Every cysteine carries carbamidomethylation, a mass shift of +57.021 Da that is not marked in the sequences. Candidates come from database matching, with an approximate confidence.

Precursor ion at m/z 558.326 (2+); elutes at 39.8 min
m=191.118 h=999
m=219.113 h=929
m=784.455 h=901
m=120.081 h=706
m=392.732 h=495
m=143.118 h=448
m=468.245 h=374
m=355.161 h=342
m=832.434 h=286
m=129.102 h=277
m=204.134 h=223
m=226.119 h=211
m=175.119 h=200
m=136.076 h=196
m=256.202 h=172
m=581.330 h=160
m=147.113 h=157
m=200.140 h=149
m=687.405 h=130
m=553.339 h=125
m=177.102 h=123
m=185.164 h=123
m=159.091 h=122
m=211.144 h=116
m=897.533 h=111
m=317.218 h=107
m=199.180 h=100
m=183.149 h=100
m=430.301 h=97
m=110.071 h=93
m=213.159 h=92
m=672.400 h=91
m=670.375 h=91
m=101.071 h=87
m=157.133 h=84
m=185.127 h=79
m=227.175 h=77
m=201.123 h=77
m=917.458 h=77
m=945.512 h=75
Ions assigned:
147.11	y1
204.13	y2
317.22	y3
430.30	y4
687.41	y6
784.46	y7
392.73	y7^2
897.53	y8
219.11	b2
129.10	y1-H2O
670.38	y6-NH3
191.12	a2
183.15	internal LP-CO
199.18	internal LL-CO
211.14	internal LP
226.12	internal PQ
227.18	internal LL
355.16	internal PQE
468.25	internal LPQE
581.33	internal PQELL
101.07	imm(Q)
120.08	imm(F)
Top candidate: AFLPQELLGK, probability 0.99
Modified residues: none
Formula: C53H86N12O14
Theoretical neutral mass: 1114.6386 Da
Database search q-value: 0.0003
Neutral mass: 1114.637 Da

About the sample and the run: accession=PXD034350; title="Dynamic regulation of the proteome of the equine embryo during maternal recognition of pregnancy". Organism of origin: Equus caballus. Experimental condition: material: embryo (conceptus). The digestion used trypsin. Mass spectrometer Q Exactive HF, fragmentation HCD.